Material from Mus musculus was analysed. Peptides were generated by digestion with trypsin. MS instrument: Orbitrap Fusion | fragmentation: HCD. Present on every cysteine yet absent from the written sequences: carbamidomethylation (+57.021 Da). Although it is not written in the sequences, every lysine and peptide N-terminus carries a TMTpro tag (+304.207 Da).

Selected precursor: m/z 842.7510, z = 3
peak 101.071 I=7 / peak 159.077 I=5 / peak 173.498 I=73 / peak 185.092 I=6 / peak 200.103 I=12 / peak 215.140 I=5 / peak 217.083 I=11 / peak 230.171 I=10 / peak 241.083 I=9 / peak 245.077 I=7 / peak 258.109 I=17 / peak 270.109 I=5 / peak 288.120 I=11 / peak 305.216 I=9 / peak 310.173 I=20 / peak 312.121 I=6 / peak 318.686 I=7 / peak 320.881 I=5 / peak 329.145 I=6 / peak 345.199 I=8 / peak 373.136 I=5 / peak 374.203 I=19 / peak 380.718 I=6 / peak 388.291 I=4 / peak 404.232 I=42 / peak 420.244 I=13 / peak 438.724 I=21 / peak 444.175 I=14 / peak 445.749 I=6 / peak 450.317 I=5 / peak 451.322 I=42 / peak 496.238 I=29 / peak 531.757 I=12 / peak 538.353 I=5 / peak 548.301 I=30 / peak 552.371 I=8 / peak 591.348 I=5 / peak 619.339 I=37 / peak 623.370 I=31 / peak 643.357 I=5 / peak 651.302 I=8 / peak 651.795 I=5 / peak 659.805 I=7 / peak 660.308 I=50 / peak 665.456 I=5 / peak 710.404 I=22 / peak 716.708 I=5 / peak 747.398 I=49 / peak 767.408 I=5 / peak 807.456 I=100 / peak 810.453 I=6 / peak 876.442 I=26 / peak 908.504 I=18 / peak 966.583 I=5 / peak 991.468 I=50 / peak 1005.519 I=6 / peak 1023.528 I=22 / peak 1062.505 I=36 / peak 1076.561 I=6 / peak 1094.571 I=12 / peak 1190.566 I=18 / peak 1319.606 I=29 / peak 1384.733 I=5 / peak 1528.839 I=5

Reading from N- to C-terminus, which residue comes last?
K, lysine.

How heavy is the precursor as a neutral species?
It comes to 2525.231 Da, via (m/z − 1.00728) × 3.

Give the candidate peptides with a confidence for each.
DQAQEDAQEIADTPSGDK, secure, 99%

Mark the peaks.
m/z 101.071: Q immonium
m/z 185.092: internal-PS
m/z 200.103: internal-QA
m/z 217.083: internal-DT
m/z 245.077: internal-ED
m/z 258.109: internal-QE
m/z 270.109: internal-ADT-H2O
m/z 288.120: internal-ADT
m/z 305.216: tag ion
m/z 329.145: internal-AQE
m/z 373.136: internal-QED
m/z 404.232: y5^2+
m/z 420.244: b1
m/z 444.175: internal-AQED
m/z 445.749: y6-H2O^2+
m/z 451.322: y1
m/z 548.301: b2
m/z 591.348: a3
m/z 619.339: b3
m/z 623.370: y3
m/z 710.404: y4
m/z 747.398: b4
m/z 807.456: y5
m/z 876.442: b5
m/z 908.504: y6
m/z 991.468: b6
m/z 1005.519: y7-H2O
m/z 1023.528: y7
m/z 1062.505: b7
m/z 1076.561: y8-H2O
m/z 1094.571: y8
m/z 1190.566: b8
m/z 1319.606: b9

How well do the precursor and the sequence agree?
m/z (calc) = 842.7532; error = -2.6 ppm.

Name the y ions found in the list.
y1, y3, y4, y5, y6, y7 and y8.

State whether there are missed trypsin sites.
Missed sites: 0.